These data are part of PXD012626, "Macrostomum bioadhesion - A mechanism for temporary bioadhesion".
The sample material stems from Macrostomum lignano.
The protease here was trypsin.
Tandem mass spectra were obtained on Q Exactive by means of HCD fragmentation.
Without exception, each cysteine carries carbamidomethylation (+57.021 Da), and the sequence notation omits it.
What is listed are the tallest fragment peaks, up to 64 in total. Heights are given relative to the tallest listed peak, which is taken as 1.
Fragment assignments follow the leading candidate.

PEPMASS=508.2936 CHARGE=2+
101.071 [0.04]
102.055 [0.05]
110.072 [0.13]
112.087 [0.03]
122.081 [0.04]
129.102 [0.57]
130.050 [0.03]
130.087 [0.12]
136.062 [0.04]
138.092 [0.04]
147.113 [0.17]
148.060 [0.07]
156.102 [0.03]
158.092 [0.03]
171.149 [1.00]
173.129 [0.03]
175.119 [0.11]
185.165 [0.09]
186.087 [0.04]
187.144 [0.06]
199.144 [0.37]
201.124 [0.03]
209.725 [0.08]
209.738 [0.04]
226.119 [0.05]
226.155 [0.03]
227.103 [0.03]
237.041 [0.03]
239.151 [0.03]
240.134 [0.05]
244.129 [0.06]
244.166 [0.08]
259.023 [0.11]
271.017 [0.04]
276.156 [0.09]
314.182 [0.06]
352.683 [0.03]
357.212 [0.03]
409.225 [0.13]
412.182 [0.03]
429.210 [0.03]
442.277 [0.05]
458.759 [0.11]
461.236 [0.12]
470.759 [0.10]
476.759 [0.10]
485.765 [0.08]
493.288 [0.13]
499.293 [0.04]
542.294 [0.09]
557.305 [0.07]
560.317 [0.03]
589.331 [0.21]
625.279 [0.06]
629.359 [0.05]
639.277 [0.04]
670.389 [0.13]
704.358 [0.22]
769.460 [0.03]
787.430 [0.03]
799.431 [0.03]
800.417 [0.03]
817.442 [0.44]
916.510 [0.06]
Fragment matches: 148.060 y1 +E, 276.156 y2 +K, 461.236 y4 +GQ, 589.331 y5 +K, 704.358 y6 +D, 352.683 y6^2, 817.442 y7 +I, 409.225 y7^2, 916.510 y8 +V, 458.759 y8^2, 199.144 b2 +VV, 130.050 y1-18, 799.431 y7-18, 800.417 y7-17, 171.149 a2, 499.293 precursor-18^2, 158.092 GQ-28 internal, 186.087 GQ internal, 244.129 DK internal, 314.182 KGQ internal, 357.212 IDK internal, 429.210 DKGQ internal, 442.277 KGQK internal, 101.071 imm. Q, 102.055 imm. E
Best candidate: VVIDKGQKE
Match probability: 99%
Modified residues: none
Molecular formula: C44H78N12O15
Theoretical neutral mass: 1014.5710 Da
Error: +1.7 ppm
Intensity explained: 53%
Bond coverage: 7 of 8
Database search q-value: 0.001
Neutral mass: 1014.573 Da